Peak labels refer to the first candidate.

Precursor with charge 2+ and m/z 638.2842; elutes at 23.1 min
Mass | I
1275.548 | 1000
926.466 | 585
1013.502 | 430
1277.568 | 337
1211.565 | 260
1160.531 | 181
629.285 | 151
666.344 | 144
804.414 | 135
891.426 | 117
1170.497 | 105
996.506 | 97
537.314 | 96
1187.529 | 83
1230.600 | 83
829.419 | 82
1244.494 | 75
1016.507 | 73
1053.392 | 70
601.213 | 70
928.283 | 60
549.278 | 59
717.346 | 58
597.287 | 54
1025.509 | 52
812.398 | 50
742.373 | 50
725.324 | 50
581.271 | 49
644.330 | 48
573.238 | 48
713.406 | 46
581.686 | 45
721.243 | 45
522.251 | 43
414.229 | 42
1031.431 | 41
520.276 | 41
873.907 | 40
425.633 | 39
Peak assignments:
y4: 537.314
y5 +E: 666.344
y6 +Y: 829.419
y7 +P: 926.466
y8 +S: 1013.502
y9 +M(ox): 1160.531
y4-NH3: 520.276
y6-NH3: 812.398
b6-H2O: 721.243
precursor-H2O++: 629.285
Putative peptide: DM(ox)SPYEAYKR (high)
Modifications: oxidation on M2 | Elemental formula: C55H82N14O19S | Share of listed intensity explained: 35% | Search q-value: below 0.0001 | Taxon: Homo sapiens | Order not shown by the fragments: A7-R10

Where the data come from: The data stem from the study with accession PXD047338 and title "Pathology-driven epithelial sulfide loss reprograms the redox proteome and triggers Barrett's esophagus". Sample source (organism): Homo sapiens. Conditions of this sample: material: esophageal biopsy. Protein cleavage by trypsin. The instrument was timsTOF Pro 2.